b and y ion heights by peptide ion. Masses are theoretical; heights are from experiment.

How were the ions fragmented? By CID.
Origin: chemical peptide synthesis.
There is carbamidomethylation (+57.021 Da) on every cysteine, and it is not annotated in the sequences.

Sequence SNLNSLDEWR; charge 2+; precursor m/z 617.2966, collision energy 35
- 175.1190 = 20 "y1"
- 202.0822 = 305 "b2"
- 315.1663 = 287 "b3"
- 361.1983 = 427 "y2"
- 403.1956 = 2 "y6++"
- 429.2092 = 205 "b4"
- 460.2170 = 20 "y7++"
- 490.2408 = 253 "y3"
- 516.2413 = 352 "b5"
- 516.7591 = 352 "y8++"
- 573.7805 = 54 "y9++"
- 605.2678 = 748 "y4"
- 629.3253 = 160 "b6"
- 718.3519 = 446 "y5"
- 744.3522 = 151 "b7"
- 805.3839 = 780 "y6"
- 873.3948 = 139 "b8"
- 919.4268 = 1000 "y7"
- 1032.5109 = 447 "y8"
- 1059.4741 = 139 "b9"
- 1146.5538 = 1 "y9"

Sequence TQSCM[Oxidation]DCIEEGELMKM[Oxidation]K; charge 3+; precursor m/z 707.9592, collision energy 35
- 230.1135 = 53 "b2"
- 277.1455 = 3 "y4++"
- 294.1482 = 6 "y2"
- 317.1456 = 10 "b3"
- 398.2088 = 9 "y6++"
- 422.2432 = 7 "y3"
- 426.7195 = 10 "y7++"
- 477.1762 = 6 "b4"
- 491.2408 = 18 "y8++"
- 553.2836 = 16 "y4"
- 612.3041 = 10 "y10++"
- 624.2116 = 7 "b5"
- 666.3677 = 19 "y5"
- 692.3195 = 43 "y11++"
- 739.2385 = 10 "b6"
- 749.8329 = 15 "y12++"
- 795.4103 = 5 "y6"
- 823.3506 = 38 "y13++"
- 852.4318 = 15 "y7"
- 899.2692 = 8 "b7"
- 903.3660 = 136 "y14++"
- 914.8646 = 117 "b15++"
- 946.8820 = 1000 "y15++"
- 981.4744 = 10 "y8"
- 1010.9113 = 3 "y16++"
- 1012.3533 = 10 "b8"
- 1110.5170 = 3 "y9"
- 1141.3959 = 8 "b9"
- 1223.6011 = 2 "y10"
- 1270.4385 = 6 "b10"
- 1383.6317 = 2 "y11"
- 1456.5026 = 2 "b12"
- 1498.6586 = 1 "y12"

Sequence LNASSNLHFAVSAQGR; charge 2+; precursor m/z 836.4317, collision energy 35
- 299.1714 = 150 "b3"
- 360.1990 = 37 "y3"
- 386.2034 = 8 "b4"
- 418.2247 = 3 "y8++"
- 419.2143 = 6 "b8++"
- 431.2361 = 93 "y4"
- 473.2354 = 20 "b5"
- 486.7541 = 32 "y9++"
- 518.2681 = 614 "y5"
- 528.2671 = 8 "b10++"
- 543.2961 = 7 "y10++"
- 577.8013 = 8 "b11++"
- 587.2784 = 42 "b6"
- 600.3176 = 43 "y11++"
- 617.3365 = 277 "y6"
- 621.3173 = 13 "b12++"
- 643.8336 = 130 "y12++"
- 687.3497 = 205 "y13++"
- 688.3737 = 614 "y7"
- 700.3624 = 100 "b7"
- 722.8682 = 350 "y14++"
- 749.3759 = 24 "b15++"
- 779.8896 = 159 "y15++"
- 837.4213 = 3 "b8"
- 972.5010 = 1000 "y9"
- 984.4897 = 327 "b9"
- 1055.5269 = 207 "b10"
- 1085.5851 = 173 "y10"
- 1154.5953 = 509 "b11"
- 1199.6279 = 129 "y11"
- 1241.6273 = 74 "b12"
- 1286.6600 = 107 "y12"
- 1312.6644 = 44 "b13"
- 1373.6920 = 294 "y13"
- 1440.7230 = 57 "b14"
- 1444.7291 = 44 "y14"
- 1497.7445 = 18 "b15"

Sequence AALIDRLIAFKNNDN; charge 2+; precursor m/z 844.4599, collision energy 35
- 248.0877 = 3 "y2"
- 256.1656 = 12 "b3"
- 362.1306 = 4 "y3"
- 369.2496 = 8 "b4"
- 411.6907 = 8 "y7++"
- 433.7766 = 4 "b8++"
- 468.2327 = 4 "y8++"
- 469.2951 = 13 "b9++"
- 476.1736 = 79 "y4"
- 484.2766 = 41 "b5"
- 602.8253 = 110 "y10++"
- 604.2686 = 229 "y5"
- 606.8768 = 30 "b11++"
- 640.3777 = 97 "b6"
- 660.3387 = 23 "y11++"
- 663.8983 = 91 "b12++"
- 720.9197 = 226 "b13++"
- 751.3369 = 243 "y6"
- 753.4617 = 161 "b7"
- 773.4229 = 126 "y13++"
- 778.4332 = 1000 "b14++"
- 822.3741 = 542 "y7"
- 866.5458 = 608 "b8"
- 935.4581 = 41 "y8"
- 937.5829 = 556 "b9"
- 1048.5422 = 47 "y9"
- 1084.6514 = 656 "b10"
- 1204.6433 = 117 "y10"
- 1212.7463 = 406 "b11"
- 1319.6703 = 49 "y11"
- 1326.7892 = 22 "b12"
- 1432.7543 = 13 "y12"
- 1545.8384 = 2 "y13"

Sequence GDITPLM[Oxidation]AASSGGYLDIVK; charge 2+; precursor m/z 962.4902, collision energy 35
- 286.1397 = 11 "b3"
- 359.2653 = 43 "y3"
- 387.1874 = 96 "b4"
- 474.2922 = 62 "y4"
- 476.2609 = 1 "y9++"
- 484.2402 = 12 "b5"
- 555.2955 = 1 "y11++"
- 587.3763 = 88 "y5"
- 590.8140 = 4 "y12++"
- 597.3243 = 26 "b6"
- 664.3317 = 10 "y13++"
- 720.8738 = 12 "y14++"
- 744.3597 = 95 "b7"
- 750.4396 = 26 "y6"
- 769.4001 = 1000 "y15++"
- 807.4611 = 78 "y7"
- 815.3968 = 104 "b8"
- 819.9240 = 431 "y16++"
- 864.4825 = 202 "y8"
- 876.4661 = 72 "y17++"
- 886.4339 = 160 "b9"
- 933.9795 = 35 "y18++"
- 951.5146 = 192 "y9"
- 973.4659 = 19 "b10"
- 1038.5466 = 408 "y10"
- 1060.4979 = 59 "b11"
- 1109.5837 = 227 "y11"
- 1117.5194 = 24 "b12"
- 1174.5409 = 18 "b13"
- 1180.6208 = 302 "y12"
- 1327.6562 = 155 "y13"
- 1337.6042 = 42 "b14"
- 1440.7402 = 18 "y14"
- 1450.6882 = 44 "b15"
- 1537.7931 = 485 "y15"
- 1565.7152 = 58 "b16"
- 1638.8407 = 15 "y16"
- 1678.7993 = 56 "b17"
- 1777.8677 = 71 "b18"

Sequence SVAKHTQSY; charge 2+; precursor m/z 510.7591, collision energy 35
- 182.0812 = 125 "y1"
- 187.1077 = 501 "b2"
- 258.1448 = 59 "b3"
- 262.1530 = 80 "b5++"
- 269.1132 = 392 "y2"
- 376.7061 = 220 "b7++"
- 397.1718 = 210 "y3"
- 417.7089 = 798 "y7++"
- 420.2221 = 1000 "b8++"
- 467.2431 = 315 "y8++"
- 498.2195 = 334 "y4"
- 523.2987 = 26 "b5"
- 624.3464 = 222 "b6"
- 635.2784 = 401 "y5"
- 752.4050 = 515 "b7"
- 763.3734 = 156 "y6"
- 834.4105 = 826 "y7"
- 839.4370 = 55 "b8"

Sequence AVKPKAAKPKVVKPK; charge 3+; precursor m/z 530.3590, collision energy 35
- 244.1656 = 3 "y2"
- 299.2078 = 13 "b3"
- 333.7185 = 3 "b7++"
- 372.2605 = 3 "y3"
- 398.2762 = 21 "y7++"
- 446.2924 = 6 "b9++"
- 462.3237 = 14 "y8++"
- 471.3289 = 10 "y4"
- 497.8422 = 13 "y9++"
- 510.3398 = 68 "b10++"
- 524.3555 = 1000 "b5"
- 559.8740 = 5 "b11++"
- 570.3973 = 5 "y5"
- 595.3926 = 13 "b6"
- 597.4083 = 4 "y11++"
- 609.4083 = 30 "b12++"
- 645.9346 = 120 "y12++"
- 666.4297 = 1 "b7"
- 673.4557 = 56 "b13++"
- 698.4923 = 6 "y6"
- 709.9821 = 37 "y13++"
- 721.9821 = 2 "b14++"
- 794.5247 = 13 "b8"
- 795.5451 = 14 "y7"
- 1065.7142 = 2 "y10"
- 1217.8092 = 1 "b12"

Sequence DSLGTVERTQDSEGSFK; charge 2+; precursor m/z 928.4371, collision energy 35
- 294.1812 = 27 "y2"
- 316.1503 = 1 "b3"
- 373.1718 = 4 "b4"
- 381.2133 = 22 "y3"
- 438.2347 = 152 "y4"
- 449.2010 = 6 "y8++"
- 474.2195 = 8 "b5"
- 480.2433 = 1 "b9++"
- 544.2725 = 1 "b10++"
- 567.2773 = 26 "y5"
- 573.2878 = 5 "b6"
- 601.7860 = 5 "b11++"
- 642.2968 = 19 "y11++"
- 645.3021 = 11 "b12++"
- 654.3093 = 538 "y6"
- 702.3304 = 16 "b7"
- 709.8234 = 4 "b13++"
- 738.3340 = 16 "b14++"
- 742.3548 = 34 "y13++"
- 769.3363 = 70 "y7"
- 770.8655 = 97 "y14++"
- 827.4076 = 83 "y15++"
- 855.3843 = 48 "b16++"
- 858.4316 = 64 "b8"
- 870.9236 = 1000 "y16++"
- 897.3948 = 56 "y8"
- 959.4792 = 38 "b9"
- 998.4425 = 61 "y9"
- 1087.5378 = 184 "b10"
- 1154.5437 = 82 "y10"
- 1202.5648 = 792 "b11"
- 1283.5862 = 55 "y11"
- 1289.5968 = 41 "b12"
- 1382.6547 = 25 "y12"
- 1418.6394 = 228 "b13"
- 1475.6609 = 43 "b14"
- 1483.7023 = 14 "y13"
- 1540.7238 = 22 "y14"
- 1562.6929 = 91 "b15"
- 1653.8079 = 1 "y15"
- 1709.7614 = 53 "b16"

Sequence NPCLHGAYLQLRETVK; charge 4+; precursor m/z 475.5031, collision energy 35
- 147.1128 = 9 "y1"
- 174.1181 = 1 "y3++"
- 211.4624 = 6 "y5+++"
- 212.1030 = 15 "b2"
- 246.1812 = 6 "y2"
- 249.1571 = 3 "y6+++"
- 311.6419 = 10 "b5++"
- 329.5380 = 10 "y8+++"
- 340.1527 = 5 "b6++"
- 347.2289 = 14 "y3"
- 372.1336 = 11 "b3"
- 373.2320 = 17 "y6++"
- 375.6712 = 11 "b7++"
- 407.5714 = 8 "y10+++"
- 437.2613 = 41 "y7++"
- 485.2177 = 6 "b4"
- 493.8033 = 46 "y8++"
- 509.9596 = 133 "y13+++"
- 513.7449 = 12 "b9++"
- 518.2612 = 9 "b13+++"
- 551.9437 = 26 "b14+++"
- 563.3031 = 274 "y14+++"
- 575.3350 = 106 "y9++"
- 577.7742 = 696 "b10++"
- 595.6541 = 1000 "y15+++"
- 610.8535 = 9 "y10++"
- 622.2766 = 15 "b5"
- 632.3726 = 3 "y5"
- 639.3643 = 101 "y11++"
- 679.2980 = 3 "b6"
- 707.8937 = 23 "y12++"
- 712.3668 = 2 "b12++"
- 745.4567 = 2 "y6"
- 750.3351 = 2 "b7"
- 764.4357 = 13 "y13++"
- 827.4119 = 15 "b14++"
- 873.5153 = 1 "y7"

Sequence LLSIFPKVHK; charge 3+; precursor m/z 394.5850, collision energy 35
- 147.1128 = 3 "y1"
- 227.1754 = 143 "b2"
- 284.1717 = 1 "y2"
- 304.6976 = 2 "y5++"
- 314.2074 = 5 "b3"
- 378.2318 = 16 "y6++"
- 427.2915 = 1 "b4"
- 434.7738 = 11 "y7++"
- 449.7917 = 1 "b8++"
- 478.2898 = 1000 "y8++"
- 511.3351 = 1 "y4"
- 518.3211 = 15 "b9++"
- 534.8318 = 137 "y9++"
- 574.3599 = 1 "b5"
- 608.3879 = 6 "y5"
- 671.4127 = 1 "b6"
- 755.4563 = 3 "y6"
- 799.5076 = 1 "b7"

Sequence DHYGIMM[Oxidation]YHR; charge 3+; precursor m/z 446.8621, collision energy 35
- 156.5926 = 33 "y2++"
- 175.1190 = 133 "y1"
- 208.5819 = 24 "b3++"
- 237.0926 = 19 "b4++"
- 238.1242 = 56 "y3++"
- 253.0931 = 671 "b2"
- 311.6419 = 121 "y4++"
- 312.1779 = 280 "y2"
- 359.1549 = 27 "b6++"
- 377.1622 = 383 "y5++"
- 416.1565 = 234 "b3"
- 432.6726 = 131 "b7++"
- 433.7042 = 101 "y6++"
- 462.2149 = 520 "y7++"
- 473.1779 = 86 "b4"
- 475.2412 = 532 "y3"
- 514.2042 = 28 "b8++"
- 543.7466 = 1000 "y8++"
- 582.7337 = 97 "b9++"
- 586.2620 = 379 "b5"
- 612.2761 = 35 "y9++"
- 622.2766 = 343 "y4"
- 717.3025 = 202 "b6"
- 753.3171 = 112 "y5"
- 864.3379 = 34 "b7"
- 866.4011 = 12 "y6"
- 923.4226 = 4 "y7"
- 1027.4012 = 13 "b8"

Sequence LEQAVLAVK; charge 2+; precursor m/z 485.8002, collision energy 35
- 147.1128 = 20 "y1"
- 215.6548 = 29 "y4++"
- 243.1339 = 401 "b2"
- 246.1812 = 35 "y2"
- 265.1891 = 2 "y5++"
- 317.2183 = 115 "y3"
- 364.7369 = 151 "y7++"
- 371.1925 = 130 "b3"
- 429.2582 = 39 "y8++"
- 430.3024 = 131 "y4"
- 442.2296 = 56 "b4"
- 529.3708 = 93 "y5"
- 541.2980 = 73 "b5"
- 600.4079 = 291 "y6"
- 654.3821 = 58 "b6"
- 725.4192 = 46 "b7"
- 728.4665 = 1000 "y7"
- 824.4876 = 107 "b8"
- 857.5091 = 48 "y8"